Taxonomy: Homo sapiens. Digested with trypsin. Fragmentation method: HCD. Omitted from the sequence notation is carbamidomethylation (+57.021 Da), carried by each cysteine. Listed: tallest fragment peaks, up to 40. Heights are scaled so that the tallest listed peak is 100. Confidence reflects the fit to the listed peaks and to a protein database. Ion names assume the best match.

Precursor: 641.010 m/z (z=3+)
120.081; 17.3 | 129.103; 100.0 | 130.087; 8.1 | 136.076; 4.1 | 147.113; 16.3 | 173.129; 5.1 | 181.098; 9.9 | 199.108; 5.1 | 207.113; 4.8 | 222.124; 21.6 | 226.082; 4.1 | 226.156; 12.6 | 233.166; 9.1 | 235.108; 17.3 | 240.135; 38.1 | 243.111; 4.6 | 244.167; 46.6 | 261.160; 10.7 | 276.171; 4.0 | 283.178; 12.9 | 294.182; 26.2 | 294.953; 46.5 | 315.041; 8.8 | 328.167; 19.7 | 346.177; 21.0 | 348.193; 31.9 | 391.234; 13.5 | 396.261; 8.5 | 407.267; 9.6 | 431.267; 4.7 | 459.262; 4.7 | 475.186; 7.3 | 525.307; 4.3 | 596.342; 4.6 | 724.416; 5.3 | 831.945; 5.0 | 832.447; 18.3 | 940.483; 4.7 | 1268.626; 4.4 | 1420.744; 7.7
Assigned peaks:
147.11 y1 +K
244.17 y2 +P
391.23 y3 +F
940.48 y8
1268.63 y11 +EAQ
832.45 y15(2+)
129.10 y1-H2O
130.09 y1-NH3
226.16 y2-H2O
240.14 b2-H2O
283.18 internal KPG
396.26 internal PGKL
525.31 internal PGKLE
596.34 internal PGKLEA
120.08 imm F
ID: EKPGKLEAQSSN(deam)FLFPK, probability 0.85; or something else, probability 0.15
Chemical formula: C88H137N21O27 | Calculated monoisotopic mass: 1919.9993 Da | Bond coverage: 6 of 16 | From protein: Pro-interleukin-16 (IL16, Q14005) | Measured neutral mass: 1920.008 Da